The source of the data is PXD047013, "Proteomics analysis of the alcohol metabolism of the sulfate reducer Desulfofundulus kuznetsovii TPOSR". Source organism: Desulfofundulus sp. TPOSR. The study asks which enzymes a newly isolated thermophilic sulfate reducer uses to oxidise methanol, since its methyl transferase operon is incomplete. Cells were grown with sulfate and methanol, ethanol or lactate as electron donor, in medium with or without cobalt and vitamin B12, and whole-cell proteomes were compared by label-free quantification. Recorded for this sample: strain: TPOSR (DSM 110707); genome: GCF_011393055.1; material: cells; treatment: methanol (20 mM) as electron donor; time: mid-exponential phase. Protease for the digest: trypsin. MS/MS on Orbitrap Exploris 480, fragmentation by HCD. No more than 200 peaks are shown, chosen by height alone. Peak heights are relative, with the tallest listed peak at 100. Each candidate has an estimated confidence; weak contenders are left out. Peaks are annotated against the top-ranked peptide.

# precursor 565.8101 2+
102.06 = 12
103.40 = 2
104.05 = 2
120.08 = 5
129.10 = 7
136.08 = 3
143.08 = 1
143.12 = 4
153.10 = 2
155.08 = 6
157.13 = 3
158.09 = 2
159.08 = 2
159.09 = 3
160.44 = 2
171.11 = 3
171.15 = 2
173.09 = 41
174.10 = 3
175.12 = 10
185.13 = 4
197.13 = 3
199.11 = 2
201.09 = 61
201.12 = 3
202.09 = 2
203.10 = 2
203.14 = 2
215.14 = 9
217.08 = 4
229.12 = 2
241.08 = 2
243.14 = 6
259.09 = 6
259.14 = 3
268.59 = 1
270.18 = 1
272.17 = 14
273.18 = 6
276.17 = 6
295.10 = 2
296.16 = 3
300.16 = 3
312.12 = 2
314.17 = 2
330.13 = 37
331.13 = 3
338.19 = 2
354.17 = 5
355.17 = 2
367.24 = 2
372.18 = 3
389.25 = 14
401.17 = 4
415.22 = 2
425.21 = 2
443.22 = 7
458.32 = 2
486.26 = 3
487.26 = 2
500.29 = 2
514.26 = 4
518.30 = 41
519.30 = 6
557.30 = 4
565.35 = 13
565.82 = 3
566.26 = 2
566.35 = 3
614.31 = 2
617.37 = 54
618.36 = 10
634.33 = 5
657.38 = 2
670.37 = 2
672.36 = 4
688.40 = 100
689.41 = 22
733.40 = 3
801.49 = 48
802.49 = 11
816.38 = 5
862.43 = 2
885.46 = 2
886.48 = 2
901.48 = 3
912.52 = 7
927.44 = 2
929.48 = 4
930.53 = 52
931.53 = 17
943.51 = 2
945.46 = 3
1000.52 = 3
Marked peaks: y1 +R at 175.12, y2 +T at 276.17, y3 +I at 389.25, y4 +E at 518.30, y5 +V at 617.37, y6 +A at 688.40, y7 +L at 801.49, y8 +E at 930.53, b2 +AE at 201.09, b3 +E at 330.13, b5 +LA at 514.26, y1-NH3 at 158.09, y2-NH3 at 259.14, y4-H2O at 500.29, y8-H2O at 912.52, b3-H2O at 312.12, b4-H2O at 425.21, a2 at 173.09, a5 at 486.26, p-NH3 2+ at 557.30, int(AV-CO) at 143.12, int(LA-CO) at 157.13, int(AV) at 171.11, int(LA) at 185.13, int(IT-H2O) at 197.13, int(IT) at 215.14, int(EE-H2O) at 241.08, int(EL) at 243.14, int(EE) at 259.09, int(ELA-H2O) at 296.16, int(AVE) at 300.16, int(ELA) at 314.17, int(EEL-H2O) at 354.17, int(EEL) at 372.18, Imm-E at 102.06, a2 M+1 at 174.10, b2 M+1 at 202.09, b3 M+1 at 331.13, int(EEL-H2O) M+1 at 355.17, y4 M+1 at 519.30, y5 M+1 at 618.36, y6 M+1 at 689.41, y7 M+1 at 802.49, y8 M+1 at 931.53
Leading candidate: AEELAVEITR
Assignment confidence: 0.99
Mods: none; Intensity explained: 80%; Bonds covered: 8 of 9; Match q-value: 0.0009; Source protein: Pyruvate, phosphate dikinase (SAMN02745219_00017, A0A1M6A5N3); Termini: one end was not made by the enzyme; Order not fixed by the main ion series: A1-E2